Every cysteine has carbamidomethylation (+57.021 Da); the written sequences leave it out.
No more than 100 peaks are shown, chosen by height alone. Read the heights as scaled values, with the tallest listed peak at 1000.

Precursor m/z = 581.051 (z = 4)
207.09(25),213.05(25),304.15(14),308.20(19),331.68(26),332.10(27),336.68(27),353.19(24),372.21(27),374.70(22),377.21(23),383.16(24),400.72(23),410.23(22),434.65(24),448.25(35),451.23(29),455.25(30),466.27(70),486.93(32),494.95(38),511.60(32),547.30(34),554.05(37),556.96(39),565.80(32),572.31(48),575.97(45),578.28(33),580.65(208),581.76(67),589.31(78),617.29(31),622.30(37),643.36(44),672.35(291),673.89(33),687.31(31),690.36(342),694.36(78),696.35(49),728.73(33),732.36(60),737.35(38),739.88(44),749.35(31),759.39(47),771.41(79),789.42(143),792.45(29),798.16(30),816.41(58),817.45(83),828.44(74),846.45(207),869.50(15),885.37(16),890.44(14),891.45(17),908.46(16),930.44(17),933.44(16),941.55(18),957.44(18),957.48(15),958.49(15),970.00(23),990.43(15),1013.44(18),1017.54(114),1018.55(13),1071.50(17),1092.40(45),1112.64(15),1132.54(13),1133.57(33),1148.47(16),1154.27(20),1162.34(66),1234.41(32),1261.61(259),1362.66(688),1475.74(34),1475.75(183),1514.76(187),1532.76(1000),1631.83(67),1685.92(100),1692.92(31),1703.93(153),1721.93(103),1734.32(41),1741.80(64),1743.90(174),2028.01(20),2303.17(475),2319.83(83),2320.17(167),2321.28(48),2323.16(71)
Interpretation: SHPPIGTVGLTEDEAVHK[+86.0368]YGK
Confidence: 40%
Precursor neutral mass: 2320.175 Da
Annotated peaks: y13 1532.76, y11 1362.66, b7 690.36, b7-18 672.35, y10 1261.61, b9 846.45, y13-18 1514.76, b8 789.42, y8 1017.54, y6 817.45, b8-18 771.41, b6 589.31, b9-18 828.44, internal-PPIGT 466.27, y14 1631.83, y14^2 816.41, y10-18^2 622.30, y12 1475.74, b7-18^2 336.68, b2-18 207.09, y6-17^2 400.72, internal-PPI 308.20

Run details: Species of origin: Mus musculus. Sample conditions: material: kidney. Proteins were subjected to digestion with trypsin. Mass spectrometer: timsTOF Pro. These are deconvoluted peaks, so an ion of higher charge, the precursor included, can appear at its 1+ m/z.